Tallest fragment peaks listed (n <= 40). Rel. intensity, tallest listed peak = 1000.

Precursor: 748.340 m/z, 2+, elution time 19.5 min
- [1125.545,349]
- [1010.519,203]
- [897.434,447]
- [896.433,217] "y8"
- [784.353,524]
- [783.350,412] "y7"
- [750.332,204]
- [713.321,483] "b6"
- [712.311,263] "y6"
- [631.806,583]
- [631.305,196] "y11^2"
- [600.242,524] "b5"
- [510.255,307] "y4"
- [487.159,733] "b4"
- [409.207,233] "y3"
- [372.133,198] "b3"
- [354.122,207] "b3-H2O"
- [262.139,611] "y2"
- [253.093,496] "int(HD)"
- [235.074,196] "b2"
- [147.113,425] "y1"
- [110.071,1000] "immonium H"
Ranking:
1. AM[Dioxidation]HDIIASDTFDK [0.90]
Mods: dioxidation on M2 | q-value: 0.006 | Source protein: Periplasmic chaperone Spy (spy, Q8XDZ4) | Position in protein: 86-98 | Taxon: Escherichia coli | Order not shown by the fragments: A1-M2, S8-D9

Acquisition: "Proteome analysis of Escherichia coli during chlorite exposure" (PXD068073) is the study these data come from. The sample derives from Escherichia coli. Digested with trypsin. Instrument used: Orbitrap Astral.